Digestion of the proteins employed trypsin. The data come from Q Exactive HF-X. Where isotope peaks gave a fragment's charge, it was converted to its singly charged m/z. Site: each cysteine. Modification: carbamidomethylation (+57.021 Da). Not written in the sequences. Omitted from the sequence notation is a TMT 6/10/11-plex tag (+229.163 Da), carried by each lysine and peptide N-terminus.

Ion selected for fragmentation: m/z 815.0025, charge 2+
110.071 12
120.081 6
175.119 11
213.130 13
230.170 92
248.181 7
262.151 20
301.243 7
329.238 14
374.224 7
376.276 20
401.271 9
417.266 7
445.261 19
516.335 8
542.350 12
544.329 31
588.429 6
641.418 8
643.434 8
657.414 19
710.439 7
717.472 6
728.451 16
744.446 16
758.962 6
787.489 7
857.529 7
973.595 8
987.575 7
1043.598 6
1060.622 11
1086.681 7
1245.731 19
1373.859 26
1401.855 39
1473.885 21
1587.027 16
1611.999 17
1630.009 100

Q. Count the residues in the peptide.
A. 12 residues long.

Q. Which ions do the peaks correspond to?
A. [(643.434, "y(4)+"), (374.224, "b(2)+ +GS"), (445.261, "b(3)+ +A"), (544.329, "b(4)+ +V"), (657.414, "b(5)+ +I"), (744.446, "b(6)+ +S"), (857.529, "b(7)+ +L"), (1043.598, "b(9)+ +EG"), (417.266, "a(3)+"), (516.335, "a(4)+"), (230.170, "cleaved tag")]

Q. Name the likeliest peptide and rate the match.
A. GSAVISLEGKPL
Estimated confidence: 0.98